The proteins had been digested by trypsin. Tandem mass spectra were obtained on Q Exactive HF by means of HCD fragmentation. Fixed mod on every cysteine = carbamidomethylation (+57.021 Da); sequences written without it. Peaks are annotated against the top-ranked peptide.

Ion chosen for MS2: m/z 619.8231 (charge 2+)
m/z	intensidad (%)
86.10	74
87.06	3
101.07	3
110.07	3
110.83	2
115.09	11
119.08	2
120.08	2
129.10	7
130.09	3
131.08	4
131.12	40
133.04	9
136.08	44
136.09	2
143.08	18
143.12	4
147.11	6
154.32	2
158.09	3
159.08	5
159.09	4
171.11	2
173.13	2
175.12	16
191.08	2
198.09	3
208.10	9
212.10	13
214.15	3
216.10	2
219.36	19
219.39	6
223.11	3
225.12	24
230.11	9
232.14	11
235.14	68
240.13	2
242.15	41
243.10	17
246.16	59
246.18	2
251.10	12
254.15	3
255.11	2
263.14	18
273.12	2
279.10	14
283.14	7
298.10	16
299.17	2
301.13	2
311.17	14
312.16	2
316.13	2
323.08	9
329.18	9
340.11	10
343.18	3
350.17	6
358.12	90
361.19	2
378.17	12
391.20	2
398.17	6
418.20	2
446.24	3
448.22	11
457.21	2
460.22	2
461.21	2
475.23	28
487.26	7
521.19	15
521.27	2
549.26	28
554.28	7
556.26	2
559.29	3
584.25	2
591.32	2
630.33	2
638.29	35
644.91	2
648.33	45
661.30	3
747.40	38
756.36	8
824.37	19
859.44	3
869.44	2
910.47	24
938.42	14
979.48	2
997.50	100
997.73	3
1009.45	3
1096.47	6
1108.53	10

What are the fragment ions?
175.12 -> y1, 232.14 -> y2, 361.19 -> y3, 448.22 -> y4, 549.26 -> y5, 648.33 -> y6, 747.40 -> y7, 910.47 -> y8, 997.50 -> y9, 242.15 -> b2, 329.18 -> b3, 591.32 -> b5, 158.09 -> y1-NH3, 343.18 -> y3-H2O, 630.33 -> y6-H2O, 979.48 -> y9-H2O, 1108.53 -> y10-NH3, 554.28 -> y10-H2O(2+), 225.12 -> b2-NH3, 311.17 -> b3-H2O, 312.16 -> b3-NH3, 214.15 -> a2, 198.09 -> int(QS-H2O), 216.10 -> int(QS), 223.11 -> int(SY-CO), 235.14 -> int(YV-CO), 251.10 -> int(SY), 263.14 -> int(YV), 350.17 -> int(SYV), 86.10 -> imm. L/I, 101.07 -> imm. Q, 136.08 -> imm. Y

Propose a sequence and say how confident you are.
LQSYVVTSEGR (99%)
Apparently also in the isolation window: AASANWYGGDAR [z=2] - 143.08 -> b2, 230.11 -> b3, 246.16 -> y2, 418.20 -> y4, 475.23 -> y5, 638.29 -> y6, 824.37 -> y7, 938.42 -> y8, 1009.45 -> y9